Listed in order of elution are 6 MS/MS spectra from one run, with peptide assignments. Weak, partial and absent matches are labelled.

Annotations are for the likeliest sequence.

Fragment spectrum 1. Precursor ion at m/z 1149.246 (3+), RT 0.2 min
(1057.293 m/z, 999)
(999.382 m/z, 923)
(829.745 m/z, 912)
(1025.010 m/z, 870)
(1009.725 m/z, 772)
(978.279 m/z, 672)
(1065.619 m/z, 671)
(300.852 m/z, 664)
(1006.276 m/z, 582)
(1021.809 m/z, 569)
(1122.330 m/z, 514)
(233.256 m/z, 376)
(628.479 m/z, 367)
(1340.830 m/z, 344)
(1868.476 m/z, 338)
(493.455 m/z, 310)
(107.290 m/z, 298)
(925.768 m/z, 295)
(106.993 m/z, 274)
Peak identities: none
Leading candidate: none found
Measured neutral mass: 3444.716 Da

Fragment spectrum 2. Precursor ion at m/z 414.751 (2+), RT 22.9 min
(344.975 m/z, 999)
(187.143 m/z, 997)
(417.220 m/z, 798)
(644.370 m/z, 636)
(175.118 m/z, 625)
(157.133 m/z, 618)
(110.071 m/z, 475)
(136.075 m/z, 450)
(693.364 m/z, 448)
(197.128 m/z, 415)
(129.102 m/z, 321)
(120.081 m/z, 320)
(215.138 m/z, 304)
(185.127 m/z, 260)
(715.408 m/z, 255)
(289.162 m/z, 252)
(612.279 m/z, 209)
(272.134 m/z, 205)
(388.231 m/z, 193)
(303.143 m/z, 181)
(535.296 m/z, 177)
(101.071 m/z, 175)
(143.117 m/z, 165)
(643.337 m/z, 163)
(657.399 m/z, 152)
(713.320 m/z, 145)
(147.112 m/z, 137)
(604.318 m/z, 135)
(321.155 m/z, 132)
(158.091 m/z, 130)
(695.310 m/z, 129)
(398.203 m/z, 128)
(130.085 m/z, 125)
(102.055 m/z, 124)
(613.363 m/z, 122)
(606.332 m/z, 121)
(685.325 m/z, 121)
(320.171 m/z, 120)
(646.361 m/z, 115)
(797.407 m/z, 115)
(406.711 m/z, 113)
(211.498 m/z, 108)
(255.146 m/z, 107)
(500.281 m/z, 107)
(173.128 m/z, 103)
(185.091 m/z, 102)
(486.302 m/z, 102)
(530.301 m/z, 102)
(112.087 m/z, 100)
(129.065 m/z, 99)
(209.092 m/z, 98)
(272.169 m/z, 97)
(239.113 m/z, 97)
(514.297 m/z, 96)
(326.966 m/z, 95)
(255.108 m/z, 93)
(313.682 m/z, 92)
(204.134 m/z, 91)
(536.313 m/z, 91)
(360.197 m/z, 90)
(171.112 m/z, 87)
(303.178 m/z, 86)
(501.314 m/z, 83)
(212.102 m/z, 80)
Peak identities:
175.118 y1
272.169 y2
486.302 y4
644.370 y6
715.408 y7
185.127 b2
158.091 y1-NH3
255.146 y2-NH3
313.682 y6-H2O++
157.133 a2
112.087 Imm-R-NH3
Leading candidate: LAGTLTPR, fair, 80%
Measured neutral mass: 827.487 Da

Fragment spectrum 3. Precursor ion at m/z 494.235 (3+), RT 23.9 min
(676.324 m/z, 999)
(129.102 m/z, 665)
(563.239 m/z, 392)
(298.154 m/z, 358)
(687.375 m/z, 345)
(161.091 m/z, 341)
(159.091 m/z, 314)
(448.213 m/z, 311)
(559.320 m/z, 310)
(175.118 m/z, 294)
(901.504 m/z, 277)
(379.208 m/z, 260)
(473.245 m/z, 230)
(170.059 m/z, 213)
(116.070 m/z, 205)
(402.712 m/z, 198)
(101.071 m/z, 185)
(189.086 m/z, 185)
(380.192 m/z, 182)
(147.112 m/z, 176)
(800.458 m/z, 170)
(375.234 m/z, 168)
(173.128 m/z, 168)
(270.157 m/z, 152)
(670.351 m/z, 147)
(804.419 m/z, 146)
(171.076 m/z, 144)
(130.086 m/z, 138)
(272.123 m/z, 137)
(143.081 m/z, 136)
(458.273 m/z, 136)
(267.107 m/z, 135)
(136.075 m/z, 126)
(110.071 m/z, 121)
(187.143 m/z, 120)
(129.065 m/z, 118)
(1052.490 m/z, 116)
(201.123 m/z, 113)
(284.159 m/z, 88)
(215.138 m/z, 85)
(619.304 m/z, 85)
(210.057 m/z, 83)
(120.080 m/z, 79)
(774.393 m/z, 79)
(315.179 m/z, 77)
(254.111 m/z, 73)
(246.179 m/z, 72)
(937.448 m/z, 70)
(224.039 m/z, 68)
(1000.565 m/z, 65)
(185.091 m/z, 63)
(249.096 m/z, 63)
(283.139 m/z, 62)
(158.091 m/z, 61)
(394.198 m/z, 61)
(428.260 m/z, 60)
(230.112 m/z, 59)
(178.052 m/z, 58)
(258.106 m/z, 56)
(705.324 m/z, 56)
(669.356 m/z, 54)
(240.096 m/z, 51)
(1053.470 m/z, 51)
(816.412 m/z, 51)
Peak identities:
147.112 y1
246.179 y2
1053.470 y9
705.324 y13++
129.065 b2
272.123 b6++
129.102 y1-H2O
130.086 y1-NH3
101.071 a2
136.075 Imm-Y
Leading candidate: AGNGKDYGDEDLVK, good, 90%
Modifications: none | Formula: C62H97N17O25 | Backbone bonds with an ion: 6 of 13 | Measured neutral mass: 1479.683 Da

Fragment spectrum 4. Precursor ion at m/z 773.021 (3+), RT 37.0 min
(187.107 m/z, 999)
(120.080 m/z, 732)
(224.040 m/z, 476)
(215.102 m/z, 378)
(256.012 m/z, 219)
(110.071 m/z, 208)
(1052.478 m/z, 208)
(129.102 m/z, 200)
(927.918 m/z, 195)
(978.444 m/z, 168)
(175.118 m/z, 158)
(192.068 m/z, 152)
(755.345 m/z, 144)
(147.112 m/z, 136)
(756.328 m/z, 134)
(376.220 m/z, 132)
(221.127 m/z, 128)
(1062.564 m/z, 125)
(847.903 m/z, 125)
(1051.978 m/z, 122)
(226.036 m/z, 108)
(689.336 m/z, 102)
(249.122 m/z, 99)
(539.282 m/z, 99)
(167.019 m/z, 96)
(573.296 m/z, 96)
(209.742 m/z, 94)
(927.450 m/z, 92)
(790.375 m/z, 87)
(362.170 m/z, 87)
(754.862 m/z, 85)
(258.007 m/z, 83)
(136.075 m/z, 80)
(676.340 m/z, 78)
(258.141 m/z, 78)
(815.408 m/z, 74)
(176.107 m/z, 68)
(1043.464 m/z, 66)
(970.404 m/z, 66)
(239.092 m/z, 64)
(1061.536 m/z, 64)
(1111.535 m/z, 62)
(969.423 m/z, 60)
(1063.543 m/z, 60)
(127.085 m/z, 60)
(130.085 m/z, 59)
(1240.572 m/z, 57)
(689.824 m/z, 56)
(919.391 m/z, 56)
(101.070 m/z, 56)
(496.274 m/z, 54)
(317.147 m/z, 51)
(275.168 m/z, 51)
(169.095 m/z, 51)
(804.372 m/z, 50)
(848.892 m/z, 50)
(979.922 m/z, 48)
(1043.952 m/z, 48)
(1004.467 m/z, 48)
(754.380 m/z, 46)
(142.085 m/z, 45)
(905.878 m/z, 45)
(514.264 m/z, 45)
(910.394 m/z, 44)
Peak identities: none
Leading candidate: no peptide assigned
Measured neutral mass: 2316.041 Da

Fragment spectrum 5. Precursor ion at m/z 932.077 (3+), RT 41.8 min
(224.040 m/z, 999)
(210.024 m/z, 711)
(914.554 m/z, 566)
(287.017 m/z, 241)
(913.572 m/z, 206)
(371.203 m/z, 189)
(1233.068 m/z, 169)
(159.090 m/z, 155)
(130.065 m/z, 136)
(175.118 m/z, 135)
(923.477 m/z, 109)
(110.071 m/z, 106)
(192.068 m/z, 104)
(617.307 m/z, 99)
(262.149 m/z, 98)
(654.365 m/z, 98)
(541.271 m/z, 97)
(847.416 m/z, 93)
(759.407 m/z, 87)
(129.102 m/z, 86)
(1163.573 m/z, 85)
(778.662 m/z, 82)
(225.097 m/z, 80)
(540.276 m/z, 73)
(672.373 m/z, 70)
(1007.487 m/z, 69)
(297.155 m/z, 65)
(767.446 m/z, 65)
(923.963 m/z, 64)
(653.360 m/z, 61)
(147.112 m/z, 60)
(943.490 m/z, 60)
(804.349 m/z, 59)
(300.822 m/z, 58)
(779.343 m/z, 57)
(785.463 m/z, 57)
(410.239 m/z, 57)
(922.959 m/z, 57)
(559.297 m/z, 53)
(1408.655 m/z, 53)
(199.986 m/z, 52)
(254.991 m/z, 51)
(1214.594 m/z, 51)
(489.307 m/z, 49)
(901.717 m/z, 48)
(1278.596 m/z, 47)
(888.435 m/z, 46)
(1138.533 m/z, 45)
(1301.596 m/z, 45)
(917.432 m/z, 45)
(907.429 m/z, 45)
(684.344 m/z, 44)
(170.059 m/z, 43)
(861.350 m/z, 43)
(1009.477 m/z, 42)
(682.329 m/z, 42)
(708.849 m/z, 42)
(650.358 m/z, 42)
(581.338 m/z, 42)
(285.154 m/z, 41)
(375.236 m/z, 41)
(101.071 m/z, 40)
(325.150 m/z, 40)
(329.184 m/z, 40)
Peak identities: none
Leading candidate: no reliable match
Measured neutral mass: 2793.209 Da

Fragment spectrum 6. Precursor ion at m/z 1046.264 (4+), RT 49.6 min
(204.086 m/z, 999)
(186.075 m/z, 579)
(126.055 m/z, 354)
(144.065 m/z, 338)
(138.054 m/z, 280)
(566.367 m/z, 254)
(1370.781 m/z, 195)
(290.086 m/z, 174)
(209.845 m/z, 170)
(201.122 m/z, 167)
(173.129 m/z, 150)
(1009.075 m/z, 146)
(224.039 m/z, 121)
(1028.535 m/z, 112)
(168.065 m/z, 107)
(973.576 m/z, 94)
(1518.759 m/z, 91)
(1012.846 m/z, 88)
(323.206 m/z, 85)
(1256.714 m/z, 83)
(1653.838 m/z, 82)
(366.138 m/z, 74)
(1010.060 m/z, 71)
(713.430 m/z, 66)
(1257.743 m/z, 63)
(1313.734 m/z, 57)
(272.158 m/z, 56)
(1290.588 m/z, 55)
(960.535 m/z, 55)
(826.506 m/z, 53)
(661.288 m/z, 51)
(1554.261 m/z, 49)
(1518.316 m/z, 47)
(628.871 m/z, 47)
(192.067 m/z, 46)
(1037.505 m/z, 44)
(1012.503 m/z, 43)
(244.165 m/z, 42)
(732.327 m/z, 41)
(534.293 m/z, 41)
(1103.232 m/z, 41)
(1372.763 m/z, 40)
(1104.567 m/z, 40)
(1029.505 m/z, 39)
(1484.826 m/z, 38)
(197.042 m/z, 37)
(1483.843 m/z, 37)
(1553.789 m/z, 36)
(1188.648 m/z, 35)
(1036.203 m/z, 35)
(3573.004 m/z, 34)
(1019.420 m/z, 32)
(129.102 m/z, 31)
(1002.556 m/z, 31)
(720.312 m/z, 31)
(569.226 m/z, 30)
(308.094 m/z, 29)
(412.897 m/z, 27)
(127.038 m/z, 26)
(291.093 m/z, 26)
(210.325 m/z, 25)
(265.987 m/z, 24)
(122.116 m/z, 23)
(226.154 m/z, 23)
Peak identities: none
Leading candidate: not identified
Measured neutral mass: 4181.027 Da

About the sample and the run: The enzyme used for digestion was trypsin. The mass spectrometer was Q Exactive HF.